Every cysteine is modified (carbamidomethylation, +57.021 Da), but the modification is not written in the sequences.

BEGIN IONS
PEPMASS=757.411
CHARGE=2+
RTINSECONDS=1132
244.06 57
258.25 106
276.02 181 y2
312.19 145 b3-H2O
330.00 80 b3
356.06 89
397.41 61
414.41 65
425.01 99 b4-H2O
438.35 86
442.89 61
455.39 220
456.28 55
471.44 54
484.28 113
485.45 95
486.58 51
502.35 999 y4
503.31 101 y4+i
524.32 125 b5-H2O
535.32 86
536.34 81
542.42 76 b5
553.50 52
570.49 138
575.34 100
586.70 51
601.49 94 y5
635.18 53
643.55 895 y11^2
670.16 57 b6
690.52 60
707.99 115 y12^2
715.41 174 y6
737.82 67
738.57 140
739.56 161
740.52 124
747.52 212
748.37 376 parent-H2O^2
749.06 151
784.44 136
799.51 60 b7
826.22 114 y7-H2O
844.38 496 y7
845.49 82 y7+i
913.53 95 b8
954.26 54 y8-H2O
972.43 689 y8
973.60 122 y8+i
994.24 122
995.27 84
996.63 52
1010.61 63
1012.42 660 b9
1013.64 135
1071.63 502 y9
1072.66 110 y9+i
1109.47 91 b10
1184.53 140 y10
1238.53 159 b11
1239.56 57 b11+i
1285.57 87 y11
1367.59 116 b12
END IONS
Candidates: {"VETIVKENVPEEK": 0.99}
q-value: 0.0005
Source protein: BMP family ABC transporter substrate-binding protein (ACWI_25320, A0A1F2PES9)
Location: 68-80
Neutral mass: 1512.807 Da

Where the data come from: The study covers Acetobacterium wieringae and Anaerotignum neopropionicum DSM 3847. The sample: strain: Acetobacterium wieringae strain JM + Anaerotignum neopropionicum DSM 3847; material: cell pellet; treatment: carbon monoxide with 20 mM acetate; medium: basal medium with 1 mM formate, 0.1 g/L yeast extract, 20 mM acetate, CO/N2/CO2 (50:30:20) headspace; time: day 15; extract: SDS lysate, in-gel trypsin digest; fraction: gel slice 3. The proteins had been digested by trypsin. How were the spectra acquired? On LTQ Orbitrap, using CID. Fragment masses are of low resolution, good to about 0.5 m/z.